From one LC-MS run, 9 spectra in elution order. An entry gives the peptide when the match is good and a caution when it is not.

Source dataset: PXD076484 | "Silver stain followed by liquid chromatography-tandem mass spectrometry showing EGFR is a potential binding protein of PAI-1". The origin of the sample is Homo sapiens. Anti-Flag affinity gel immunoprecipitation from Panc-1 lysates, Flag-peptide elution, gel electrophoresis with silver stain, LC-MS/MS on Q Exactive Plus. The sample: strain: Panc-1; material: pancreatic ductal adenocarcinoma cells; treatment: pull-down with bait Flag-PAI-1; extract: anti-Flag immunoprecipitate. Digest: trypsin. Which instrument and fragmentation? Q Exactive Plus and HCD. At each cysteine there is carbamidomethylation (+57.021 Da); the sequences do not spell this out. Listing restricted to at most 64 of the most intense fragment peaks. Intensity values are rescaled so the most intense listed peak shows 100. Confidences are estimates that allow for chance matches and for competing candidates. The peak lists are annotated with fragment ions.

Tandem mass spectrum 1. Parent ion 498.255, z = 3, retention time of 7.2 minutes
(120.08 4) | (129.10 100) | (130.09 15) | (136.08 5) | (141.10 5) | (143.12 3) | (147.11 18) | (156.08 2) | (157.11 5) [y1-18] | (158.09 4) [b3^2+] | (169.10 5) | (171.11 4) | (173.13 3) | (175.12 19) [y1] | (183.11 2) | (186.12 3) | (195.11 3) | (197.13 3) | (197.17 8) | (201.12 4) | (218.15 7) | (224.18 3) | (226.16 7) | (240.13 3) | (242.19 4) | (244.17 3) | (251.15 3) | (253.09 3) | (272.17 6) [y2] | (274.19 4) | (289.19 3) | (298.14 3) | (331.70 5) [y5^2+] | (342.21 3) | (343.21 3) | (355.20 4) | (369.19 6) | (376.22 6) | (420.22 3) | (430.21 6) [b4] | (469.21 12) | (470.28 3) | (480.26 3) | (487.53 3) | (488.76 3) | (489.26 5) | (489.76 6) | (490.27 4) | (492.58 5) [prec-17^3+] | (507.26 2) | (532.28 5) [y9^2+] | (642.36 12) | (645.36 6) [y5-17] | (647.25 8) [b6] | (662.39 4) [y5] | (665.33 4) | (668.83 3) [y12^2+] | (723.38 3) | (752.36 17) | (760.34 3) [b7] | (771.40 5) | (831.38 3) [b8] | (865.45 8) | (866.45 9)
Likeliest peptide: RASDCGLAPHRPR (firm, 99%)
Mods: only the fixed ones
Bond coverage: 8 of 12
Organism: Homo sapiens

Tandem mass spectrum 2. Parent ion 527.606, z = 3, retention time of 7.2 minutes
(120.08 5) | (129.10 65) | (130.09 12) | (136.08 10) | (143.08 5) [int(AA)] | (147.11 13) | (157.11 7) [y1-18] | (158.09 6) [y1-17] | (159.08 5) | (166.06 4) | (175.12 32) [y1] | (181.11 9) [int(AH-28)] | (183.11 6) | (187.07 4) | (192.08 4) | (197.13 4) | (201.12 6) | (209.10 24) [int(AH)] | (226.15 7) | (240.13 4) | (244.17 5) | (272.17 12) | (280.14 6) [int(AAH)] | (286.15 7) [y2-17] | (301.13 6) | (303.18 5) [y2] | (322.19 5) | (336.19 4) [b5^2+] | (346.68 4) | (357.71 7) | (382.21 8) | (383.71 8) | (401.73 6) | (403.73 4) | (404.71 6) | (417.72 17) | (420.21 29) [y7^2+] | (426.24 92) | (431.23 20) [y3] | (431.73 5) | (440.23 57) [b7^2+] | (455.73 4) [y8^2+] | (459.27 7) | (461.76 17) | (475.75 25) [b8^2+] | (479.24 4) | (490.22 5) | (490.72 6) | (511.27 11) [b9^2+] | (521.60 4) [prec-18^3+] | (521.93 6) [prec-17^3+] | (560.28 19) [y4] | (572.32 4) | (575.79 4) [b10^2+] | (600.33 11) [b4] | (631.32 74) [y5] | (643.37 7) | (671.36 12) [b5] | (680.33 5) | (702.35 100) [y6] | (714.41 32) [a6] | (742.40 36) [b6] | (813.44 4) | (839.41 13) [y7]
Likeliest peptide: RKWEAAHAAEQQR (firm, 99%)
Mods: none
Bond coverage: 9 of 12
Organism: Homo sapiens

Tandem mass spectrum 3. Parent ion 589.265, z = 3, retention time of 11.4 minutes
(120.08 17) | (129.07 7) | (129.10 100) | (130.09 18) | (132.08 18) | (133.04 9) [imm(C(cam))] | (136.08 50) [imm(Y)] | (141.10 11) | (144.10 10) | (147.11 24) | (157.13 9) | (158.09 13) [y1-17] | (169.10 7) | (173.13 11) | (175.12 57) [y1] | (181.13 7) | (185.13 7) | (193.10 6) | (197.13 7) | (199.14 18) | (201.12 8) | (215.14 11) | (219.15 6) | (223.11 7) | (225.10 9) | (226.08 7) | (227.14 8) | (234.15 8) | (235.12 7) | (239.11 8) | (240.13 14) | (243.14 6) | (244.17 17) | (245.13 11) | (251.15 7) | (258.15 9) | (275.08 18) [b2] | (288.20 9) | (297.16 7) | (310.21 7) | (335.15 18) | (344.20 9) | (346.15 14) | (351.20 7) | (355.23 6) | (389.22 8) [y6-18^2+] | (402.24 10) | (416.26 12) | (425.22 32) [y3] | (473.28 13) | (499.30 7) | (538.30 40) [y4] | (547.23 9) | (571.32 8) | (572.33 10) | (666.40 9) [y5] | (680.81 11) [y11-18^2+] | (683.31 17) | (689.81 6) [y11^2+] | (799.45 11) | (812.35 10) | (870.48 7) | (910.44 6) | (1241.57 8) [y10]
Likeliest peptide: NCIHTDDDEKISYR (firm, 99%)
Mods: only the fixed ones
Bond coverage: 7 of 13
Organism: Homo sapiens

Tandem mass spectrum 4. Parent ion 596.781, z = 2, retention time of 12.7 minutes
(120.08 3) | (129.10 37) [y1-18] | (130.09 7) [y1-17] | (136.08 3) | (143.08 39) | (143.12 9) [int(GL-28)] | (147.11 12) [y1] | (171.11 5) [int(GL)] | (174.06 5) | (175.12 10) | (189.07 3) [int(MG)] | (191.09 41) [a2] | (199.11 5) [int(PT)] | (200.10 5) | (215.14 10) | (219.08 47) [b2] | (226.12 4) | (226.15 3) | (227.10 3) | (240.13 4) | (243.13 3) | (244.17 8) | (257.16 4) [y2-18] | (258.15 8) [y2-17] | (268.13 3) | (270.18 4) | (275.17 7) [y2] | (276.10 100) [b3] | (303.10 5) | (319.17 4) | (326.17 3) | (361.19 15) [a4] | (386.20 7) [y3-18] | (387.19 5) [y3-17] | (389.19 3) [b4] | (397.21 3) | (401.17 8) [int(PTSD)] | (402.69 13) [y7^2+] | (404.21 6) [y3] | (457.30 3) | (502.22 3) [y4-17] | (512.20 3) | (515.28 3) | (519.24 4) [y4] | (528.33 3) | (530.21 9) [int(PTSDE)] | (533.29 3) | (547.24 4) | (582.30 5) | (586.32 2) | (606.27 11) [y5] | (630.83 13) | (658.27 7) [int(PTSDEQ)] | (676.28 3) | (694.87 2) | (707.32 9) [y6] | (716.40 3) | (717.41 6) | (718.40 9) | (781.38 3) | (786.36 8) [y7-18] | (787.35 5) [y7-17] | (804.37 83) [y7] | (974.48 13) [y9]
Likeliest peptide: SMGLPTSDEQK (firm, 99%)
Mods: none
Bond coverage: 9 of 10
Organism: Homo sapiens

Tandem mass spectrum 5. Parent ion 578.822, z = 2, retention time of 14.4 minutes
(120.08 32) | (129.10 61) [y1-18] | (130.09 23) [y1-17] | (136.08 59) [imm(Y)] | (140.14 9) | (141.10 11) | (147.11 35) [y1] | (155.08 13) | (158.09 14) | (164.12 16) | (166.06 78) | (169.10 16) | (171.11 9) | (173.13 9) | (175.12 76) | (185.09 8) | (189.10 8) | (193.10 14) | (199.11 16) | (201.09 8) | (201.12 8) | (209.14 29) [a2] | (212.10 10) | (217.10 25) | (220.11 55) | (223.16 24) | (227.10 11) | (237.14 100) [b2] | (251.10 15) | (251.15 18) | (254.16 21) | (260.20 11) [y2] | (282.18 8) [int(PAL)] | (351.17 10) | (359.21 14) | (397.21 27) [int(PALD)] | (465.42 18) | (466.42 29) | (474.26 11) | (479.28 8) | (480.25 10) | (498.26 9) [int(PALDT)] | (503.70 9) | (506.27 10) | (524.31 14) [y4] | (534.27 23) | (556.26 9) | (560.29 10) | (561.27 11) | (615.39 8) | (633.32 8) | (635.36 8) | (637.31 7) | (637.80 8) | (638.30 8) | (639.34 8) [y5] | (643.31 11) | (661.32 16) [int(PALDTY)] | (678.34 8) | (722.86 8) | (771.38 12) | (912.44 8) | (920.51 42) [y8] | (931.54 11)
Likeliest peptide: VHPALDTYIK (firm, 99%)
Mods: none
Bond coverage: 5 of 9
Organism: Homo sapiens

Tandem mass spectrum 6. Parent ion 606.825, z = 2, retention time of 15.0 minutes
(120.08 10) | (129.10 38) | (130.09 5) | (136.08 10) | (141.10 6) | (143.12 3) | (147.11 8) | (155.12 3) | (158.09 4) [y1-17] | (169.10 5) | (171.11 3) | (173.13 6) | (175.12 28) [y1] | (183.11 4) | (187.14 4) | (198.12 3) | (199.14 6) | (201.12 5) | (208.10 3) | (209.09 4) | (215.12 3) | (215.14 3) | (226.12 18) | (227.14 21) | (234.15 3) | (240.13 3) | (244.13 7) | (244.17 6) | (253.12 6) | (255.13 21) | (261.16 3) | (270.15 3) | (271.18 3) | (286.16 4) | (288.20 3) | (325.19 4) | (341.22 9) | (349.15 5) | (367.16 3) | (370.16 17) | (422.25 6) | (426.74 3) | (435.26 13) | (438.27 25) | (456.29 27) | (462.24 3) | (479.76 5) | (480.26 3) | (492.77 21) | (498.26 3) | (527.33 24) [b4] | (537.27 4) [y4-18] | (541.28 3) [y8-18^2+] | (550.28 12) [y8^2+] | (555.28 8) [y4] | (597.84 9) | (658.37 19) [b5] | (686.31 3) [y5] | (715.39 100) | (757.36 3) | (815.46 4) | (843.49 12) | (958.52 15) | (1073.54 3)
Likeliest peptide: LREKMWHGR (good, 90%)
Mods: none
Bond coverage: 4 of 8
Organism: Homo sapiens

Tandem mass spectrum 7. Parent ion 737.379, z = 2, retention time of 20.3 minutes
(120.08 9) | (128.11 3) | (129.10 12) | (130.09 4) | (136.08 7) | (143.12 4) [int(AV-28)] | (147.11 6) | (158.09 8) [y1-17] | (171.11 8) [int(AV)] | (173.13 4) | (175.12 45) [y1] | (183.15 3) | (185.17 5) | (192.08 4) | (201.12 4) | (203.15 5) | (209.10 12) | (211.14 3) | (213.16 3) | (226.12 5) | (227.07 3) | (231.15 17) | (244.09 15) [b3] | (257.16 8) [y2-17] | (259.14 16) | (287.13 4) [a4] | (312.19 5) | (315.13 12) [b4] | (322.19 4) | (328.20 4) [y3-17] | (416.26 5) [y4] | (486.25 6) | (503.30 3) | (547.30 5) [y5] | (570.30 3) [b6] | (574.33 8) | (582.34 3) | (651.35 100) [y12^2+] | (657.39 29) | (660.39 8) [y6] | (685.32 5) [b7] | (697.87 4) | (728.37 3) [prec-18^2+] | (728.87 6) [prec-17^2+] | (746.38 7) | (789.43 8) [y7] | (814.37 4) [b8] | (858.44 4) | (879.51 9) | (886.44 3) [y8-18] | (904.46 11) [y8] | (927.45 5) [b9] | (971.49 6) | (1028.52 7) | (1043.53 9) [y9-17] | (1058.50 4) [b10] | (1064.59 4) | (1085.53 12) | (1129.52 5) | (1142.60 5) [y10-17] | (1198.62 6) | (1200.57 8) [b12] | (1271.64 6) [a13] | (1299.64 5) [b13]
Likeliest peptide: GDAAVRDELMAAVR (firm, 99%)
Mods: none
Bond coverage: 10 of 13
Organism: Homo sapiens

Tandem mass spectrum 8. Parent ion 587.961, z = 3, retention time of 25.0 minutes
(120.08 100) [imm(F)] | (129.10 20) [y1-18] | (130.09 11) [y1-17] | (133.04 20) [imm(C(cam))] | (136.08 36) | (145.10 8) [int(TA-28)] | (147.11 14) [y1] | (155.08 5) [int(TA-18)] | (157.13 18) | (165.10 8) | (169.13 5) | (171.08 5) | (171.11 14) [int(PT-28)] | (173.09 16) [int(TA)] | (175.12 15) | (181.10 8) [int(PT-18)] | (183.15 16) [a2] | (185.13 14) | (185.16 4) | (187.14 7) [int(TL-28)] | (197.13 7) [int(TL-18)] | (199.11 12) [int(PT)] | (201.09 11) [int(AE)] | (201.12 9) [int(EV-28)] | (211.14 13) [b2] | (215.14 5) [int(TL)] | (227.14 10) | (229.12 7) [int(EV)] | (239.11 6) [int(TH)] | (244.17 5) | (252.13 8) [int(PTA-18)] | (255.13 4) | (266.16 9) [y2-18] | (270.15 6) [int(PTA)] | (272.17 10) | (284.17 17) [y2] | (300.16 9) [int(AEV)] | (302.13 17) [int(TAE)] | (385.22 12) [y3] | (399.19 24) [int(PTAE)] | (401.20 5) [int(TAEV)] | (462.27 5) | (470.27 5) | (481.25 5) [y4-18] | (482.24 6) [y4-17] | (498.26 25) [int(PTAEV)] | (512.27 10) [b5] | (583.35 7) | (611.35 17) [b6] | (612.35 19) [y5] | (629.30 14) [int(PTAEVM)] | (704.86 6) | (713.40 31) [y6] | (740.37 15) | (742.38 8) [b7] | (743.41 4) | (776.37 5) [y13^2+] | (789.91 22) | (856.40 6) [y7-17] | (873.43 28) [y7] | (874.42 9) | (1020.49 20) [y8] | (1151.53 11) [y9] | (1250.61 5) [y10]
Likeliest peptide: LPTAEVMFCTLNTHK (firm, 99%)
Mods: only the fixed ones
Bond coverage: 10 of 14
Organism: Homo sapiens

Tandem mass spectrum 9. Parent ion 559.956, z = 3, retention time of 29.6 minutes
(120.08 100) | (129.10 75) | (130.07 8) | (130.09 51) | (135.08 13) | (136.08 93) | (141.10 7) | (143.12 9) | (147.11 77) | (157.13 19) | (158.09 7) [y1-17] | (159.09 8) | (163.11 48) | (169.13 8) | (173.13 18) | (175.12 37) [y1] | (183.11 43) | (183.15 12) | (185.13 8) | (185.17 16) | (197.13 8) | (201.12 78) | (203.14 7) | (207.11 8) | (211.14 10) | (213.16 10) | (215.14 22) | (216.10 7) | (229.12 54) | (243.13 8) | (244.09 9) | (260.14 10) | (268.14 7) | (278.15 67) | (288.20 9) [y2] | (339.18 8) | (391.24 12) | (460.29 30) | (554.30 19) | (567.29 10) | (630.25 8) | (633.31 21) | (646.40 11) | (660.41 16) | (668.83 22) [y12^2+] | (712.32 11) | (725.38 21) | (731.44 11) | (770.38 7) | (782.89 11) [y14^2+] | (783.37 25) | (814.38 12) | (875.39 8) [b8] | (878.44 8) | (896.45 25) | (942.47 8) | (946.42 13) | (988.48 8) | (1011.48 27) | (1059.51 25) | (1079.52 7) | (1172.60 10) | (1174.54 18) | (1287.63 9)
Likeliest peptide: LLDMGETDLM(ox)LAALR (fair, 75%); else LLDM(ox)GETDLMLAALR (speculative, 10%)
The peaks do not settle the modification site.
Organism: Homo sapiens